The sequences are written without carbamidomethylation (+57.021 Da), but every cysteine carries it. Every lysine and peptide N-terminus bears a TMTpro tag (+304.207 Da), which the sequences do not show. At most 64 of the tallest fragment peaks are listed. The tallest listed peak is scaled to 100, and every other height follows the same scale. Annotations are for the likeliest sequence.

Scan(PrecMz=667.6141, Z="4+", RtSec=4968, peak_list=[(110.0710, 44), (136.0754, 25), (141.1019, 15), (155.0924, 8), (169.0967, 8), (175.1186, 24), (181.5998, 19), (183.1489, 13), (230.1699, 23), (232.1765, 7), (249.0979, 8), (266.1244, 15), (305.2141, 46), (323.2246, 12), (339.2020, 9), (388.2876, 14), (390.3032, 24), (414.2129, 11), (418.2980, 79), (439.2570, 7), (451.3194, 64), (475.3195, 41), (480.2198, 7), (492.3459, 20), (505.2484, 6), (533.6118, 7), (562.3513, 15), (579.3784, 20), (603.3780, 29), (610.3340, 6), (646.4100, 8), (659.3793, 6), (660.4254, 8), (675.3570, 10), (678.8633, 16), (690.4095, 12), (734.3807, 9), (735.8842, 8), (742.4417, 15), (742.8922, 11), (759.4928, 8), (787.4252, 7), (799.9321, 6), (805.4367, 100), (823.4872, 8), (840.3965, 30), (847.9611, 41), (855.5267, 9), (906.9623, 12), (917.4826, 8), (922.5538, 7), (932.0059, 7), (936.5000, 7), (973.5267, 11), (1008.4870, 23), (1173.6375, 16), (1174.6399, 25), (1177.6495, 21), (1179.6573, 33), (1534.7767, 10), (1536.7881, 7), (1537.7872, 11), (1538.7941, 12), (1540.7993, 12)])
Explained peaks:
110.07	imm H
136.08	imm Y
141.10	int PA-28
169.10	int PA
266.12	int QH
305.21	intact tag
339.20	int PLQ
390.30	a1
418.30	b1
451.32	y1
475.32	b2
562.35	y2-17
579.38	y2
603.38	b3
610.33	y7^2+
678.86	y8^2+
690.41	b4
734.38	y9-17^2+
742.44	y3
742.89	y9^2+
787.43	b5-18
805.44	b5
847.96	y11^2+
855.53	y4
906.96	b14^2+
932.01	y13^2+
973.53	b7
Best candidate: LGQSDPAPLQHQVDIYQK with a sodium ion in place of a proton (+21.982 Da); the site is not settled
Confidence: good
Competing matches: none close
Measured neutral mass: 2666.427 Da

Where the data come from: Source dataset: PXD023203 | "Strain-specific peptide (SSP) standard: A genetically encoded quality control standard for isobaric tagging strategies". Source species: Mus musculus. Sample details: material: liver; mixed channels: liver from 8 mouse strains (129S1/SvImJ, A/J, C57BL/6J, CAST/EiJ, NOD/ShiLtJ, NZO/HlLtJ, PWK/PhJ, WSB/EiJ). Proteins were cut into peptides with trypsin. Instrument: Orbitrap Eclipse (fragmentation by HCD).